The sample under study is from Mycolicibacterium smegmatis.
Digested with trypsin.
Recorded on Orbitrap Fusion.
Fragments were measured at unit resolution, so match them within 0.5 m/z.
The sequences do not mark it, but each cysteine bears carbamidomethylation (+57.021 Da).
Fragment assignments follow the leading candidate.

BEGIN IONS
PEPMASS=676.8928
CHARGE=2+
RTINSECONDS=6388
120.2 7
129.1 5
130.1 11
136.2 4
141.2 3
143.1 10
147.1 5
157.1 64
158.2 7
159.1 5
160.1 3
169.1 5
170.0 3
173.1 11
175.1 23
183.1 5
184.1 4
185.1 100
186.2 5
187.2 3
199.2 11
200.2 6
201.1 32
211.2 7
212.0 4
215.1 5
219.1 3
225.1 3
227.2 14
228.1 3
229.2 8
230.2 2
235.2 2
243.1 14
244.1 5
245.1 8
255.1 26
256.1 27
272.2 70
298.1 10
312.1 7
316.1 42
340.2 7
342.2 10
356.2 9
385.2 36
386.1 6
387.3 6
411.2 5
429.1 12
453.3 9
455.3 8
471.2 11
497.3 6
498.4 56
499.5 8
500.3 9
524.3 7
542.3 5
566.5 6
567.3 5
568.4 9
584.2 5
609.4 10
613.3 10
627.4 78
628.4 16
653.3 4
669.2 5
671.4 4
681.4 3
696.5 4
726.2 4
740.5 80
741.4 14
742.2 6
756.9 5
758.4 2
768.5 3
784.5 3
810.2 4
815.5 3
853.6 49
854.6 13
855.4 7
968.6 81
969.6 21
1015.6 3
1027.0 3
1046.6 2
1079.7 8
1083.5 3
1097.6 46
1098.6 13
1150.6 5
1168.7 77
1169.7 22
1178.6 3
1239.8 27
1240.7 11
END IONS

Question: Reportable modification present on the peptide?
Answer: No, none to report.

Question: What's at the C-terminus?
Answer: That is arginine (R).

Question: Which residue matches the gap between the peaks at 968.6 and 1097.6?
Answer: Difference 129.0, in line with glutamate (E) (residue mass 129.0).

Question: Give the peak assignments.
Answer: 175.1 [y1 +R], 272.2 [y2 +P], 498.4 [y4 +LL], 627.4 [y5 +E], 740.5 [y6 +L], 853.6 [y7 +L], 968.6 [y8 +D], 1097.6 [y9 +E], 1168.7 [y10 +A], 1239.8 [y11 +A], 185.1 [b2 +LA], 256.1 [b3 +A], 500.3 [b5 +ED], 613.3 [b6 +L], 855.4 [b8 +LE], 1178.6 [b11 +LLP], 255.1 [y2-NH3], 609.4 [y5-H2O], 1079.7 [y9-H2O], 157.1 [a2 or y1-H2O], 385.2 [y3 or b4], 499.5 [y4 M+1], 628.4 [y5 M+1], 741.4 [y6 M+1], 854.6 [y7 M+1], 969.6 [y8 M+1], 1098.6 [y9 M+1], 1169.7 [y10 M+1], 1240.7 [y11 M+1]

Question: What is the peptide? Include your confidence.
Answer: {"LAAEDLLELLPR": 0.99}